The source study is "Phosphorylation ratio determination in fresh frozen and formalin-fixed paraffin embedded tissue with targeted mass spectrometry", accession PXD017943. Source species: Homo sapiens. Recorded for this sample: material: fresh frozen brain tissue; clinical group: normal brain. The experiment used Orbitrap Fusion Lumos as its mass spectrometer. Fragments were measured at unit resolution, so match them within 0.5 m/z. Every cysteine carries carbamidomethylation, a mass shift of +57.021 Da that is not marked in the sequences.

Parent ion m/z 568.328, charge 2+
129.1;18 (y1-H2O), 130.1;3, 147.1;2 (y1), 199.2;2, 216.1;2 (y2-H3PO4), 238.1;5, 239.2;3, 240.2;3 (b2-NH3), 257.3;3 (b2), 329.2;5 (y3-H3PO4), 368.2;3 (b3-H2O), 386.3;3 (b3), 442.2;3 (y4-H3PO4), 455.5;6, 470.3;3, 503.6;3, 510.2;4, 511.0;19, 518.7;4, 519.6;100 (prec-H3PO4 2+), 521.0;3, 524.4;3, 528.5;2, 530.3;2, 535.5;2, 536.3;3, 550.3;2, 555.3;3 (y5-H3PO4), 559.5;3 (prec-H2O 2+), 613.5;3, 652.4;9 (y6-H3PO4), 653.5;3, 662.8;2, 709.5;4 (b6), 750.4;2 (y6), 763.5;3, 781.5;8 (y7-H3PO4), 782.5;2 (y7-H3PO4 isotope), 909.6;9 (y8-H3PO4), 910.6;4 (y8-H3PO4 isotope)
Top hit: KKEPLILS(+79.97)K (about even, 50%); or KKEPLIIS(+79.97)K (about even, 50%)
Observed mass: 1134.641 Da